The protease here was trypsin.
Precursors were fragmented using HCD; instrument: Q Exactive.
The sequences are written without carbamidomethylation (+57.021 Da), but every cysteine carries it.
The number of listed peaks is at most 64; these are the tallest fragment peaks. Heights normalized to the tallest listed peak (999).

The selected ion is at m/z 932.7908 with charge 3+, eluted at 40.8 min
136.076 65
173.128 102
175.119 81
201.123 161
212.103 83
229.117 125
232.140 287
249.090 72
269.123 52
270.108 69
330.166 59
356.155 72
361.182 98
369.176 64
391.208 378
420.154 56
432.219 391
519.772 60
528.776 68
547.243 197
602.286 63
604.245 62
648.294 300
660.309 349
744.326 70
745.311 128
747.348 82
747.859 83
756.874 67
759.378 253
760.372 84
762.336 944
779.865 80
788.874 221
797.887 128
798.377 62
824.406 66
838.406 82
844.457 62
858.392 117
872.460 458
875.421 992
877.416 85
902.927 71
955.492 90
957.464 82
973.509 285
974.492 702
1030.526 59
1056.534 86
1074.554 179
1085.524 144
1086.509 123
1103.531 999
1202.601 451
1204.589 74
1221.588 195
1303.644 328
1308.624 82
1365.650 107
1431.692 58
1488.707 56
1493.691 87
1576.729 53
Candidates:
- AYRPGDVLTTM(ox)SGQTVEVLNTDAEGR, 99%
Formula: C116H190N34O44S
Mass error: +3.9 ppm
Share of listed intensity explained: 90%
Bonds covered: 21 of 25
Residues the ladder does not order: A1-R3, P4-D6
Annotation:
- imm(Y), 136.076
- TV-CO internal, 173.128
- y1, 175.119
- TV internal, 201.123
- VE internal, 229.117
- y2, 232.140
- TM(ox) internal, 249.090
- PGD internal, 270.108
- TVE internal, 330.166
- y3, 361.182
- PGDV internal, 369.176
- b3, 391.208
- M(ox)SGQ internal, 420.154
- y4, 432.219
- b10-H2O++, 528.776
- y5, 547.243
- y6, 648.294
- b6, 660.309
- y7-H2O, 744.326
- y7-NH3, 745.311
- b14++, 747.348
- b7, 759.378
- y7, 762.336
- y15-NH3++, 779.865
- b15-H2O++, 788.874
- b15++, 797.887
- b16-H2O++, 838.406
- y8-NH3, 858.392
- b8, 872.460
- y8, 875.421
- b17-H2O++, 902.927
- b9-H2O, 955.492
- y9-NH3, 957.464
- b9, 973.509
- y9, 974.492
- b10, 1074.554
- y10-H2O, 1085.524
- y10-NH3, 1086.509
- y10, 1103.531
- y11, 1202.601
- b11, 1221.588
- y12, 1303.644
- b12, 1308.624
- b13, 1365.650
- y13, 1431.692
- b14, 1493.691
- b15-H2O, 1576.729